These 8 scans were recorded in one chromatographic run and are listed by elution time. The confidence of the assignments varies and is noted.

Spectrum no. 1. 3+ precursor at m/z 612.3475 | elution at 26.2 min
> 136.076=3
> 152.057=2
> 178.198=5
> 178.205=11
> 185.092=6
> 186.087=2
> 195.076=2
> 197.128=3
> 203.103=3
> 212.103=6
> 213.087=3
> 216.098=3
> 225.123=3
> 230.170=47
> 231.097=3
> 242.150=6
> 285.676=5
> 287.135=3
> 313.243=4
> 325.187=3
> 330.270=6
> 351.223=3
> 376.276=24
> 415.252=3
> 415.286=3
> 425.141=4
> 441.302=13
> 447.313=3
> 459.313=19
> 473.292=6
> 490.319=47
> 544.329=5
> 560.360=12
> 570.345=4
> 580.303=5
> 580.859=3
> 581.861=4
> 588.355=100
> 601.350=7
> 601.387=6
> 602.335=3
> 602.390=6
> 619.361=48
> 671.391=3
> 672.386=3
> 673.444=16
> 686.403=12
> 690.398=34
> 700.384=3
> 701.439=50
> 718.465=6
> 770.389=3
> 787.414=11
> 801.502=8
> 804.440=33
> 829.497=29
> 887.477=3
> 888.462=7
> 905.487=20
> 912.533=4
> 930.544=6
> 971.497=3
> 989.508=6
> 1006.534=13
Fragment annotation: y1 = 376.276; y2 = 490.319; y3 = 619.361; y4 = 690.398; y5 = 804.440; y6 = 905.487; y7 = 1006.534; b2 = 459.313; b3 = 588.355; b4 = 701.439; b4 2+ = 351.223; b5 = 829.497; b5 2+ = 415.252; b6 = 930.544; y2-NH3 = 473.292; y3-H2O = 601.350; y3-NH3 = 602.335; y4-H2O = 672.386; y5-NH3 = 787.414; y6-H2O = 887.477; y6-NH3 = 888.462; y7-NH3 = 989.508; b2-H2O = 441.302; b3-H2O = 570.345; b3-H2O 2+ = 285.676; b6-H2O = 912.533; a1 = 330.270; a3 = 560.360; a4 = 673.444; a5 = 801.502; int. TT-H2O = 185.092; int. NA = 186.087; int. TT = 203.103; int. TE-H2O = 213.087; int. TN = 216.098; int. TE = 231.097; int. LQ = 242.150; int. TNA = 287.135; tag ion = 230.170
Putative peptide: K[TMT6plex]TELQTTNAENK[TMT6plex] (0.90); or [TMT6plex]-KTELQTTNAENK[TMT6plex] (0.05)
Too few site-determining ions to place the modification firmly.
Modified residues: a TMT 6/10/11-plex tag on K1 and a TMT 6/10/11-plex tag on K12 | Precursor mass error: +0.3 ppm | Backbone bonds with an ion: 10 of 11

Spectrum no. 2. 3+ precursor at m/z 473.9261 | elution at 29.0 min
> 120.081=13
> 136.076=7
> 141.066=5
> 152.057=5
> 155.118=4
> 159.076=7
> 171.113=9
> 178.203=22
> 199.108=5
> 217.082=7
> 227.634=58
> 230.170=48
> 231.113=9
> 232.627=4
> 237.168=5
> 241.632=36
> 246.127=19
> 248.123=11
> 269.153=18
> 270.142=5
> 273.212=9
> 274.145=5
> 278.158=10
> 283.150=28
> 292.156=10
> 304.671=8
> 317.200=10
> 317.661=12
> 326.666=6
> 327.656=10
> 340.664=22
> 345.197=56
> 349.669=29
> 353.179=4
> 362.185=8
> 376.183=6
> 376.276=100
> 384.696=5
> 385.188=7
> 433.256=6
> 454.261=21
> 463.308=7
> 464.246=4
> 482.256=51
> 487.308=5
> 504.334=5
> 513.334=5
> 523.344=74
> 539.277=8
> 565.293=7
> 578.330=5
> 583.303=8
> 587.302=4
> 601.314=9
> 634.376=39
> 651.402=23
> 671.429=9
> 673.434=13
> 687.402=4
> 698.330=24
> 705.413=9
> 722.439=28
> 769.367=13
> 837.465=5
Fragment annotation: y1 = 376.276; y2 = 523.344; y3 = 651.402; y4 = 722.439; y5 = 837.465; b1 = 345.197; b2 = 482.256; b2 2+ = 241.632; b3 = 583.303; b3 2+ = 292.156; b4 = 698.330; b4 2+ = 349.669; b5 = 769.367; b5 2+ = 385.188; y3-NH3 = 634.376; y4-NH3 = 705.413; b2-H2O = 464.246; b2-H2O 2+ = 232.627; b3-H2O = 565.293; b3-H2O 2+ = 283.150; b4-H2O 2+ = 340.664; b5-H2O 2+ = 376.183; a1 = 317.200; a2 = 454.261; int. TN[Deamidated] = 217.082; F immonium = 120.081; tag ion = 230.170
Putative peptide: [TMT6plex]-DHTN[Deamidated]AQFK[TMT6plex] (0.99)
Modified residues: a TMT 6/10/11-plex tag on the N-terminus, deamidation on N4 and a TMT 6/10/11-plex tag on K8 | Precursor mass error: +0.3 ppm | Backbone bonds with an ion: 7 of 7

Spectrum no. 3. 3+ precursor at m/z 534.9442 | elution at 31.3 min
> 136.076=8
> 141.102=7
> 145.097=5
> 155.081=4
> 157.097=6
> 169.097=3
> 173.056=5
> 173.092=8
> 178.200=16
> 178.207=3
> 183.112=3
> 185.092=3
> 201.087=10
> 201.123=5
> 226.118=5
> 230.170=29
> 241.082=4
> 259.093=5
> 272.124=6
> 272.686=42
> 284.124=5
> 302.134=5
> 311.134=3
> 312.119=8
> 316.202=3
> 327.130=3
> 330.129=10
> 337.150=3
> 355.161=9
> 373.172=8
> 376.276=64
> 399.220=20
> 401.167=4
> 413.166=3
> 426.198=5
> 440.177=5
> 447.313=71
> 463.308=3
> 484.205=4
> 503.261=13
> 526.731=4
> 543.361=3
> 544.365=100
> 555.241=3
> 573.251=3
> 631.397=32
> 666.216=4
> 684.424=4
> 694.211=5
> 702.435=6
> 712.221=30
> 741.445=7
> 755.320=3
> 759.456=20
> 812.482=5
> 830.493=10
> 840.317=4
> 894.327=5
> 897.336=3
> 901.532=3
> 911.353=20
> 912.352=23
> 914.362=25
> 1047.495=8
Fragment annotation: y1 = 376.276; y2 = 447.313; y3 = 544.365; y3 2+ = 272.686; y4 = 631.397; y4 2+ = 316.202; y5 = 702.435; y6 = 759.456; y7 = 830.493; y8 = 901.532; b2 = 173.056; b3 = 272.124; b4 = 373.172; b6 = 573.251; y5-H2O = 684.424; y6-H2O = 741.445; y7-H2O = 812.482; b4-H2O = 355.161; b5-H2O = 426.198; b6-H2O = 555.241; b8-H2O = 755.320; int. PA-CO = 141.102; int. TA-CO = 145.097; int. TA-H2O = 155.081; int. SP-CO = 157.097; int. PA = 169.097; int. TA = 173.092; int. VT-H2O = 183.112; int. SP = 185.092; int. AE = 201.087; int. VT = 201.123; int. EE-H2O = 241.082; int. EE = 259.093; int. TAE-H2O = 284.124; int. TAE = 302.134; int. AEE-H2O = 312.119; int. AEE = 330.129; int. AEEA = 401.167; tag ion = 230.170
Putative peptide: GDVTAEEAAGASPAK[TMT6plex] (0.99)
Modified residues: a TMT 6/10/11-plex tag on K15 | Precursor mass error: +0.5 ppm | Backbone bonds with an ion: 12 of 14

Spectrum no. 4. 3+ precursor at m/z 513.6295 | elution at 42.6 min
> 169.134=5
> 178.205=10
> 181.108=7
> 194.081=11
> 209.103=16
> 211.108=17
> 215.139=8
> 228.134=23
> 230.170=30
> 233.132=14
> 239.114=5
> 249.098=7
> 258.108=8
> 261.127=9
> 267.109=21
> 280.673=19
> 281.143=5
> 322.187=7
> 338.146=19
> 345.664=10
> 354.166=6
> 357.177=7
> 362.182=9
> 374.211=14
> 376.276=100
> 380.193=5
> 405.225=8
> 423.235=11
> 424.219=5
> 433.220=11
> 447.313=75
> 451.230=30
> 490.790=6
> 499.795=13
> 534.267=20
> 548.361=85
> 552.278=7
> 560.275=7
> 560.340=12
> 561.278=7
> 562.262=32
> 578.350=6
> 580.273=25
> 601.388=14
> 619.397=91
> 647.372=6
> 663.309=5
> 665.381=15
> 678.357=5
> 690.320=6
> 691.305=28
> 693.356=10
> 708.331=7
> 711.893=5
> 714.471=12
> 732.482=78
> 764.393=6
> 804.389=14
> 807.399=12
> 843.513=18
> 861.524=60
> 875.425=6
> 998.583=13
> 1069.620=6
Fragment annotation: y1 = 376.276; y2 = 447.313; y3 = 548.361; y4 = 619.397; y5 = 732.482; y6 = 861.524; y7 = 998.583; y7 2+ = 499.795; y8 = 1069.620; b2 = 228.134; b3 = 357.177; b6 = 678.357; b7 = 807.399; y4-H2O = 601.388; y5-H2O = 714.471; y6-H2O = 843.513; y7-H2O 2+ = 490.790; y10-H2O 2+ = 647.372; y11-NH3 2+ = 711.893; b2-NH3 = 211.108; int. AH-CO = 181.108; int. AH = 209.103; int. HE-CO = 239.114; int. HE-H2O = 249.098; int. QE = 258.108; int. HE = 267.109; int. LAH = 322.187; int. AHE = 338.146; int. HEL-H2O = 362.182; int. HEL = 380.193; int. ELAH = 451.230; tag ion = 230.170
Putative peptide: VQELAHELATAK[TMT6plex] (0.99)
Modified residues: a TMT 6/10/11-plex tag on K12 | Precursor mass error: -0.0 ppm | Backbone bonds with an ion: 10 of 11

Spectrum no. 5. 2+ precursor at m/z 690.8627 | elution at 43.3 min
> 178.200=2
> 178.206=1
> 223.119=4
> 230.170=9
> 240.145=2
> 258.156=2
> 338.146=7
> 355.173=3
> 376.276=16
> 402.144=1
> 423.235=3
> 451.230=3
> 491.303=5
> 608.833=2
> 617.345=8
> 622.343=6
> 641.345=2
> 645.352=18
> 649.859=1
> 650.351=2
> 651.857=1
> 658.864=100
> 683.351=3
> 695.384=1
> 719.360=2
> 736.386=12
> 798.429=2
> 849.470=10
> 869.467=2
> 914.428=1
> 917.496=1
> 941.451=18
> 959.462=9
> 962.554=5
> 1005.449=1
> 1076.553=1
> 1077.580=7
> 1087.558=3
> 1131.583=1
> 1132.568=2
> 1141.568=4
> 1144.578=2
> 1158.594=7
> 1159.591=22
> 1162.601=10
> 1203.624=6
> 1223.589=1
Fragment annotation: y1 = 376.276; y2 = 491.303; y3 = 622.343; y4 = 736.386; y5 = 849.470; y6 = 962.554; y7 = 1077.580; y8 2+ = 617.345; b8 = 1005.449; y4-NH3 = 719.360; y8-NH3 2+ = 608.833; b2-CH4SO = 240.145; b3-CH4SO = 355.173; b3-NH3 = 402.144; b6-CH4SO = 695.384; b8-CH4SO = 941.451; precursor-CH4SO 2+ = 658.864; tag ion = 230.170
Putative peptide: M[Oxidation]RDILNMDK[TMT6plex] (0.99)
Modified residues: oxidation on M1 and a TMT 6/10/11-plex tag on K9 | Precursor mass error: +0.3 ppm | Backbone bonds with an ion: 8 of 8

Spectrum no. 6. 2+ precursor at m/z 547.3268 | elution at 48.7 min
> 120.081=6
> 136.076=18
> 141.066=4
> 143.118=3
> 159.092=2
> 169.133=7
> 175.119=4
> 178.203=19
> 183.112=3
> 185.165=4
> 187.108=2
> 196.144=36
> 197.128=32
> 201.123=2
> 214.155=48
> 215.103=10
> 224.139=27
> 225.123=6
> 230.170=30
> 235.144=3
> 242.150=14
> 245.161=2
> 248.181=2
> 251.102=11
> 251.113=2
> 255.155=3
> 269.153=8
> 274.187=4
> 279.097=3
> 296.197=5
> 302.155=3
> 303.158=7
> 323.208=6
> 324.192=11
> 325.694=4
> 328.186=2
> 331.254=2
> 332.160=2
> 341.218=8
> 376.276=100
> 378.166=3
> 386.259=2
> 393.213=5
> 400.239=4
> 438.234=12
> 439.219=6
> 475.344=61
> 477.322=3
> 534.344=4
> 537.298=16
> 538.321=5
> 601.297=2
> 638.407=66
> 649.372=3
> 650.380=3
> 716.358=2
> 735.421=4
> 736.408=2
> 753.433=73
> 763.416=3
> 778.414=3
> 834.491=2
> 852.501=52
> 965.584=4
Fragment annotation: y1 = 376.276; y2 = 475.344; y3 = 638.407; y4 = 753.433; y5 = 852.501; y6 = 965.584; b2 = 242.150; b3 = 341.218; y4-H2O = 735.421; y4-NH3 = 736.408; y5-H2O = 834.491; b2-H2O = 224.139; b2-NH3 = 225.123; b3-H2O = 323.208; b3-NH3 = 324.192; b4-H2O = 438.234; b4-NH3 = 439.219; b5-H2O = 601.297; a2 = 214.155; precursor-H2O 2+ = 538.321; int. VD-CO = 187.108; int. VD = 215.103; int. DY-CO = 251.102; int. DY = 279.097; int. LVD = 328.186; int. VDY = 378.166; Y immonium = 136.076; tag ion = 230.170
Putative peptide: QLVDYVK[TMT6plex] (0.99)
Modified residues: a TMT 6/10/11-plex tag on K7 | Precursor mass error: +0.8 ppm | Backbone bonds with an ion: 6 of 6

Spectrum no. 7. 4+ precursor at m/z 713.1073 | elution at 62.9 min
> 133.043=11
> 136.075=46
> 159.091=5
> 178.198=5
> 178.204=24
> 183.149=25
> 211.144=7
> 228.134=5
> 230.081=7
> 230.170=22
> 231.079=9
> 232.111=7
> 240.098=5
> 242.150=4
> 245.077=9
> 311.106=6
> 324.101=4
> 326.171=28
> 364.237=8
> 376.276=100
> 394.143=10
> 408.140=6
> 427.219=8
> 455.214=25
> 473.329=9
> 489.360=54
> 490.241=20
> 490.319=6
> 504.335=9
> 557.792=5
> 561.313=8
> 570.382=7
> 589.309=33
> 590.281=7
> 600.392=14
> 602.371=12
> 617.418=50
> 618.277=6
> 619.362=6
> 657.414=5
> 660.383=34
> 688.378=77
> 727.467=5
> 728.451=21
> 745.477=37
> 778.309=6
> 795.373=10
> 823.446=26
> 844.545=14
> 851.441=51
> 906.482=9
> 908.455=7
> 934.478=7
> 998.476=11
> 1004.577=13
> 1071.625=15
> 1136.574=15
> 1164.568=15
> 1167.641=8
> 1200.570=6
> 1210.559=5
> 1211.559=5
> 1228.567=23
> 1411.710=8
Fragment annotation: y1 = 376.276; y2 = 489.360; y3 = 617.418; y4 = 745.477; y5 = 844.545; y6 = 1004.577; y7 = 1167.641; y9 = 1411.710; b4 = 490.241; b5 = 589.309; b6 = 688.378; b7 = 851.441; b8 = 998.476; b10 = 1228.567; y3-NH3 = 600.392; y4-H2O = 727.467; y4-NH3 = 728.451; b8-CH4SO = 934.478; b10-CH4SO = 1164.568; b10-H2O = 1210.559; a5 = 561.313; a6 = 660.383; a7 = 823.446; a10 = 1200.570; int. PI-CO = 183.149; int. PI = 211.144; int. VQ = 228.134; int. QL = 242.150; int. DE = 245.077; int. YM[Oxidation] = 311.106; int. YC[Carbamidomethyl] = 324.101; int. PID = 326.171; int. DEY = 408.140; int. EPID = 455.214; int. PIDEY = 618.277; int. PIDEYC[Carbamidomethyl] = 778.309; C(cam) immonium = 133.043; Y immonium = 136.075; tag ion = 230.170; b10-H2O 13C = 1211.559
Putative peptide: RGFEVVYM[Oxidation]TEPIDEYC[Carbamidomethyl]VQQLK[TMT6plex] (0.99)
Modified residues: oxidation on M8, carbamidomethylation on C16 and a TMT 6/10/11-plex tag on K21 | Precursor mass error: +0.8 ppm | Backbone bonds with an ion: 14 of 20

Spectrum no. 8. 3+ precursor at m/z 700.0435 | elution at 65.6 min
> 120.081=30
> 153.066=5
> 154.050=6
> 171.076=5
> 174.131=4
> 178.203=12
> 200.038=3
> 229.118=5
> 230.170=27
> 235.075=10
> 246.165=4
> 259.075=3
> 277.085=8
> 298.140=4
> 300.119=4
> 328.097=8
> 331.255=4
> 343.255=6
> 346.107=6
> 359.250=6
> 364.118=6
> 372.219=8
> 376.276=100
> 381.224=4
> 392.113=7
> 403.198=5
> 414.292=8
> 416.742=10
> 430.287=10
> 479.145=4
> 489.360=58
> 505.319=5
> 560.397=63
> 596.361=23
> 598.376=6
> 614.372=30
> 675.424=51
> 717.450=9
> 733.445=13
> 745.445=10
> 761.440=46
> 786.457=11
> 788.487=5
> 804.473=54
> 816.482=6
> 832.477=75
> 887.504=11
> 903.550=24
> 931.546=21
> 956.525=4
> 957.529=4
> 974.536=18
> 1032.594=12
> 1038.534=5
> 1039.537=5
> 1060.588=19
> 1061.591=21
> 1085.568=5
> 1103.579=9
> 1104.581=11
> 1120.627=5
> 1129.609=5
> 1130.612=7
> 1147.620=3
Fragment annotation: y1 = 376.276; y2 = 489.360; y3 = 560.397; y4 = 675.424; y5 = 804.473; y7 = 1038.534; b1 = 343.255; b2 = 414.292; b4 = 614.372; b5 = 761.440; b6 = 832.477; b7 = 931.546; b8 = 1060.588; b9 = 1147.620; y1-NH3 = 359.250; y5-H2O = 786.457; y6-CH4SO = 887.504; y7-CH4SO = 974.536; y8-CH4SO = 1103.579; b4-H2O = 596.361; b9-H2O = 1129.609; a5 = 733.445; a7 = 903.550; a8 = 1032.594; int. VE = 229.118; int. SM[Oxidation] = 235.075; int. M[Oxidation]E-H2O = 259.075; int. M[Oxidation]E = 277.085; int. ESM[Oxidation]-H2O = 346.107; int. ESM[Oxidation] = 364.118; int. M[Oxidation]ED = 392.113; int. SM[Oxidation]ED = 479.145; F immonium = 120.081; tag ion = 230.170; y7 13C = 1039.537; b8 13C = 1061.591; y8-CH4SO 13C = 1104.581; b9-H2O 13C = 1130.612
Putative peptide: [TMT6plex]-IAP[Oxidation]SFAVESM[Oxidation]EDALK[TMT6plex] (0.70); or another sequence or form (0.30)

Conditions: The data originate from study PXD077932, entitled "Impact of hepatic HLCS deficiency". Taxon: Mus musculus. Digestion: trypsin. Acquisition: HCD on Orbitrap Fusion Lumos.